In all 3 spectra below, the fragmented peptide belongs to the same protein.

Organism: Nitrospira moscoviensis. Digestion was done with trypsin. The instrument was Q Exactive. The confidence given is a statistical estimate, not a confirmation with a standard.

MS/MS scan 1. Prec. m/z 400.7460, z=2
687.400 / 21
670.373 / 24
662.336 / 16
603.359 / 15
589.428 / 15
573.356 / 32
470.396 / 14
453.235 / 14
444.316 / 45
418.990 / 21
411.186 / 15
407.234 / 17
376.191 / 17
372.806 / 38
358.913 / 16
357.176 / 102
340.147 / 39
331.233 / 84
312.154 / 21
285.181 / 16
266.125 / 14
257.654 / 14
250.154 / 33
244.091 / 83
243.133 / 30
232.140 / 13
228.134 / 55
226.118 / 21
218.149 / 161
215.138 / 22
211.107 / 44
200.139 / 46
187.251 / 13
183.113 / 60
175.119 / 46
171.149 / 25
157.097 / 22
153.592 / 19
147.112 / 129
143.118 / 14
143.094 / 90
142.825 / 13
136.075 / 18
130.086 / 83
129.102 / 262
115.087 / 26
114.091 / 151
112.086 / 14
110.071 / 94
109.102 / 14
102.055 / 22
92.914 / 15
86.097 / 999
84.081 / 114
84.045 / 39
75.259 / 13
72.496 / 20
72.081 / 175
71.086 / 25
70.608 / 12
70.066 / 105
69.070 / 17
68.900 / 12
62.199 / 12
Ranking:
#1 LNEILAK (prob. 0.99)
Assignments: imm(E-H2O) at 84.05; imm(K-NH3) at 84.08; imm(L/I) at 86.10; imm(E) at 102.06; y1-H2O at 129.10; y1-NH3 at 130.09; y1 at 147.11; a2 at 200.14; b2-NH3 at 211.11; EI-CO internal at 215.14; y2 at 218.15; b2 at 228.13; EI internal at 243.13; NE internal at 244.09; y3 at 331.23; b3-NH3 at 340.15; b3 at 357.18; y4 at 444.32; b4-NH3 at 453.24; y5 at 573.36; y6-NH3 at 670.37; y6 at 687.40

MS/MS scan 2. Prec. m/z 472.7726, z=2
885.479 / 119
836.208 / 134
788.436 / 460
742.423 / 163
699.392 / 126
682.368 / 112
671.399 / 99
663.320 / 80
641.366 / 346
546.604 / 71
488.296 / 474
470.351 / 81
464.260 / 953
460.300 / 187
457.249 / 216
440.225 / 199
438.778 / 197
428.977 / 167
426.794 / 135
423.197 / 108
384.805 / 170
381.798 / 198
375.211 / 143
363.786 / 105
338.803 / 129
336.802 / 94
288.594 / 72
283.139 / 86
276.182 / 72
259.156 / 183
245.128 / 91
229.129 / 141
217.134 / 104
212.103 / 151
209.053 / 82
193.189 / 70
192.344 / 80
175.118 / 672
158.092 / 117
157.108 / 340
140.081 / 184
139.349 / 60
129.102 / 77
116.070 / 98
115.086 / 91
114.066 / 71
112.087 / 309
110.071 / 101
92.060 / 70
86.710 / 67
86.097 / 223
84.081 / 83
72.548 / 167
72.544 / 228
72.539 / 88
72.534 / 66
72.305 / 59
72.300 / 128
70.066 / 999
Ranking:
#1 RFALPNAR (prob. 0.99)
Assignments: imm(P) at 70.07; imm(L/I) at 86.10; imm(R-NH3) at 112.09; y1-H2O at 157.11; y1-NH3 at 158.09; y1 at 175.12; PN internal at 212.10; y4++ at 229.13; a2 at 276.18; PNA internal at 283.14; b3 at 375.21; y4-NH3 at 440.23; y4 at 457.25; a4 at 460.30; precursor-NH3++ at 464.26; b4 at 488.30; y6 at 641.37; a6 at 671.40; b6-NH3 at 682.37; b6 at 699.39; y7 at 788.44

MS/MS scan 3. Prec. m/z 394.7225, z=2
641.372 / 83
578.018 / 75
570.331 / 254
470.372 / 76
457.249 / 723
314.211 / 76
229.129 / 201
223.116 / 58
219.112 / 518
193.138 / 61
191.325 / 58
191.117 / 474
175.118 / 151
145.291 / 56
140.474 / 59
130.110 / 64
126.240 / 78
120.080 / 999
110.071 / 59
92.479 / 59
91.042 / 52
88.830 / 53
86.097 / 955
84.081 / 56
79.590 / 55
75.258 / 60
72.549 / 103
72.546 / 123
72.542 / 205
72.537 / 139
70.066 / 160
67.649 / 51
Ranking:
#1 FALPNAR (prob. 0.98)
Assignments: imm(P) at 70.07; imm(L/I) at 86.10; imm(F) at 120.08; y1 at 175.12; a2 at 191.12; b2 at 219.11; y4++ at 229.13; y4 at 457.25; y5 at 570.33; y6 at 641.37

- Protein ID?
  ATP-dependent Clp protease proteolytic subunit (clpP, A0A0K2G6Z7).

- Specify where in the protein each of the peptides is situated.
  RFALPNAR (111-118), FALPNAR (112-118), LNEILAK (149-155).

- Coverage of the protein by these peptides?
  Sequence coverage is 7% (15 of 210 residues).